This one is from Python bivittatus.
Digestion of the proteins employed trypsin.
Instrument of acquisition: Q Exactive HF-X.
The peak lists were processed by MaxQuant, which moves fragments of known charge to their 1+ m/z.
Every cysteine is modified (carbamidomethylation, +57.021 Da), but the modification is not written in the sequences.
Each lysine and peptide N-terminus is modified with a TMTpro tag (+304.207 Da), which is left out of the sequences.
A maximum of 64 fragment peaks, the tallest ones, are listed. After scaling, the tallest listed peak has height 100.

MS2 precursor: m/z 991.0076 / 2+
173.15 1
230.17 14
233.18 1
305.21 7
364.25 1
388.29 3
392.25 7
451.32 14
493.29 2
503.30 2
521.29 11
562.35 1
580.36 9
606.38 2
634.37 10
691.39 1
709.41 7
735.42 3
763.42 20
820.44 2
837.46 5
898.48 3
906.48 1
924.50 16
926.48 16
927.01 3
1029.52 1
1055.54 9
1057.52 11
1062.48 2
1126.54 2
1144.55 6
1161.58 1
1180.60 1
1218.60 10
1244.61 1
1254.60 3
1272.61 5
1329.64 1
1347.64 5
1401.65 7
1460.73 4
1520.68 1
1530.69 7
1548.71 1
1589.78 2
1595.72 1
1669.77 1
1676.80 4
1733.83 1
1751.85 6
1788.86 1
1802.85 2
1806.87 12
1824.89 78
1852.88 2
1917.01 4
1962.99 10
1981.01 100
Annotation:
451.32: y1 +K
580.36: y2 +E
709.41: y3 +E
837.46: y4 +Q
924.50: y5 +S
1055.54: y6 +M
1218.60: y7 +Y
1347.64: y8 +E
1460.73: y9 +L
1589.78: y10 +E
392.25: b1 +S
521.29: b2 +E
634.37: b3 +L
763.42: b4 +E
926.48: b5 +Y
1057.52: b6 +M
1144.55: b7 +S
1272.61: b8 +Q
1401.65: b9 +E
1530.69: b10 +E
562.35: y2-H2O
691.39: y3-H2O
820.44: y4-NH3
906.48: y5-H2O
1329.64: y8-H2O
1126.54: b7-H2O
1254.60: b8-H2O
364.25: a1
493.29: a2
606.38: a3
735.42: a4
898.48: a5
1029.52: a6
1244.61: a8
1981.01: p
305.21: intact tag
Call: SELEYMSQEEK
Confidence: secure
Close rivals: none close
Mods: only the fixed ones
Elemental formula: C73[13C]14H139N15[15N]4O30S
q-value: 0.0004
Source protein: Titin (TTN, A0A9F5I8Y1)
Residues whose order the peaks leave open: none